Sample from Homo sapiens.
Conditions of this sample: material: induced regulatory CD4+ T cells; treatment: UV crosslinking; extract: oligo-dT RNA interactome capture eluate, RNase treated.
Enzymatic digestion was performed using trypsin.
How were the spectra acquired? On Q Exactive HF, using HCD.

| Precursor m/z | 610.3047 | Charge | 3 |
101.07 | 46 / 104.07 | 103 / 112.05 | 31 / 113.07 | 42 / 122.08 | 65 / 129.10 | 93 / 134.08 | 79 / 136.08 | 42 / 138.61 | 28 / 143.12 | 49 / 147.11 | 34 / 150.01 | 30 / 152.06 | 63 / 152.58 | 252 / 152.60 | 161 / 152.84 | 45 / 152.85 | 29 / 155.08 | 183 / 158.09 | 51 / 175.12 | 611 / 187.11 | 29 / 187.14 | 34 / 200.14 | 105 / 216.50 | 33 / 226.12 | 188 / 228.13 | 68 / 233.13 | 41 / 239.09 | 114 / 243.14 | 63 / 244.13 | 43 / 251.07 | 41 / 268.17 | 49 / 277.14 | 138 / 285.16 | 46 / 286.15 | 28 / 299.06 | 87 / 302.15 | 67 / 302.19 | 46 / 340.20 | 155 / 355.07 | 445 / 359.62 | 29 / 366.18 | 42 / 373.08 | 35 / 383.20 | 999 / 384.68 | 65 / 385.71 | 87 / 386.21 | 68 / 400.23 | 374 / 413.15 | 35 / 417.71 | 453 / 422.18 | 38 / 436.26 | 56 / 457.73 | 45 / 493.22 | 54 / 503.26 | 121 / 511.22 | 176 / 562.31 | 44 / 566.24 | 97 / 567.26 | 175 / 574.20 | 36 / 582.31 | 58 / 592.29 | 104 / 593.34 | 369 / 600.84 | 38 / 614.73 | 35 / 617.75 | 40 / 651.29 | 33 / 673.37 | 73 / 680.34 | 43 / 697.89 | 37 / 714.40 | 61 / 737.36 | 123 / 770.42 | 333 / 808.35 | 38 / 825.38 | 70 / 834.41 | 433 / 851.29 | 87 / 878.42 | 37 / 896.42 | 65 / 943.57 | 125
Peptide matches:
1. [+57.0215]-AVGTPGGGGGGAVPGISAM[+15.9949]SR: moderate, 70%
Observed mass: 1827.892 Da
Assignments: 175.12 y1, 417.71 y8^2, 834.41 y8, 770.42 y8-CH4SO, 567.26 y5, 737.36 y7, 503.26 y5-CH4SO, 200.14 a2, 385.71 y8-CH4SO^2, 825.38 b11, 228.13 b2, 386.21 b4, 896.42 b12, 158.09 y1-NH3, 268.17 internal AVP, 101.07 a1, 285.16 b3, 680.34 y6, 878.42 b12-H2O